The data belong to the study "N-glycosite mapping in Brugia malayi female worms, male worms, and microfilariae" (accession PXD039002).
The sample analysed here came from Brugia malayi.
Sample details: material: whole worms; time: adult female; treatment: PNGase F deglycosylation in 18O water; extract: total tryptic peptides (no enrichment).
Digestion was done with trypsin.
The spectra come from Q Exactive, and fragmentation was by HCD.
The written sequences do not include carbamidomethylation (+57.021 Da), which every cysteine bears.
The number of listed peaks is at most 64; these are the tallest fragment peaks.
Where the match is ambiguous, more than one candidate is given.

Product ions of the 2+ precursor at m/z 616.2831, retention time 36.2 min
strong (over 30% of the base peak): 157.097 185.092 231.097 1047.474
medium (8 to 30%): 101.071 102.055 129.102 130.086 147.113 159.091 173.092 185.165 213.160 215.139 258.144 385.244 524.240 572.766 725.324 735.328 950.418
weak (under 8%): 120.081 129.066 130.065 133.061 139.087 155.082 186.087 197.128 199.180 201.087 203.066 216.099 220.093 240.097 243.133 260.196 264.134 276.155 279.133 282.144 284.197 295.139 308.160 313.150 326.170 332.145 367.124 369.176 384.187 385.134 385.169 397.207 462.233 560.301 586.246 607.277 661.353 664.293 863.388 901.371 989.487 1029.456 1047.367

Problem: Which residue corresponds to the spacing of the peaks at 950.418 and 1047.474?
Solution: The residue mass of proline (P) is 97.053, which matches the gap of 97.056.

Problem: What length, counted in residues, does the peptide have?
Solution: A total of 11 residues.

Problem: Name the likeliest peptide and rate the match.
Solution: {"SPPSQASDWEK": 0.99}

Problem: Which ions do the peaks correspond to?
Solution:
imm Q 101.071
imm E 102.055
y1-H2O 129.102
y1-NH3 130.086
y1 147.113
a2 157.097
imm W 159.091
b2 185.092
internal SD 203.066
internal SQ 216.099
y2-H2O 258.144
b3-H2O 264.134
y2 276.155
b3 282.144
internal PSQ-H2O 295.139
internal PSQ 313.150
b4 369.176
internal PSQA 384.187
y3 462.233
y9++ 524.240
y10++ 572.766
internal PSQASD 586.246
p-H2O++ 607.277
y5 664.293
y6 735.328
y7 863.388
y8 950.418
y9-H2O 1029.456
y9 1047.474

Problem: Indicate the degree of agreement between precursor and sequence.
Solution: A theoretical m/z of 616.2831 puts the error at 0.0 ppm.